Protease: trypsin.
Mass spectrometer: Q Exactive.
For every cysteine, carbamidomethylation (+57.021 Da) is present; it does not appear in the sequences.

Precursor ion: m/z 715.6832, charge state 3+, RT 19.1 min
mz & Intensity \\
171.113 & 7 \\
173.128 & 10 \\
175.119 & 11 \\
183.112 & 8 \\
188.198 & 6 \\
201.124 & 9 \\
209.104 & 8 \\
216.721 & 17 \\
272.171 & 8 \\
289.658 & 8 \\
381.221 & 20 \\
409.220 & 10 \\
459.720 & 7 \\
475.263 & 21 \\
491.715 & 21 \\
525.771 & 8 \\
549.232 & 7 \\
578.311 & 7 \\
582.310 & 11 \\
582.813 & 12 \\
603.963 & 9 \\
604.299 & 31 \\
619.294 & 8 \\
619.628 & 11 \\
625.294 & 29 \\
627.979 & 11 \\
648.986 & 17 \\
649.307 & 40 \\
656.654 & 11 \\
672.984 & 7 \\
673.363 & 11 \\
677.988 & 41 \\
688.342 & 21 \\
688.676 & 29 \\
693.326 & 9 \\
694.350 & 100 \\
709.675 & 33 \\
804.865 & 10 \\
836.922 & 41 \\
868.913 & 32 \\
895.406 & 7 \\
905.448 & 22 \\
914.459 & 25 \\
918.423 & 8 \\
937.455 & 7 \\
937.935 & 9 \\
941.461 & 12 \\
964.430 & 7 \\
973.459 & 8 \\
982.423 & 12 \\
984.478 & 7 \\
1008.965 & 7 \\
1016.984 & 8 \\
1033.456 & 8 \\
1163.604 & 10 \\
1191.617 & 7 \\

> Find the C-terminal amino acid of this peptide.
Lysine (K).

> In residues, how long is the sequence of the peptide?
Peptide length = 19 residues.

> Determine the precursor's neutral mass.
2144.028 Da, from (m/z − 1.00728) × 3.

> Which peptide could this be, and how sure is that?
1. LSAHGVRVEVDSSDDRM(+15.99)QK - high

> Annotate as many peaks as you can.
a2 (173.128), b2-H2O (183.112), b2 (201.124), y4++ (289.658), a4 (381.221), b4 (409.220), y8-CH4SO++ (459.720), b9++ (475.263), y8++ (491.715), y9++ (549.232), y4 (578.311), b11++ (582.310), b11++ isotope (582.813), y16+++ (625.294), y18+++ (677.988), y5 (693.326), precursor-CH4SO+++ (694.350), precursor-H2O+++ (709.675), y15++ (868.913), y7 (895.406), y16-CH4SO++ (905.448), y8-CH4SO (918.423), y16++ (937.455), y8 (982.423), y9-CH4SO (1033.456), b11 (1163.604)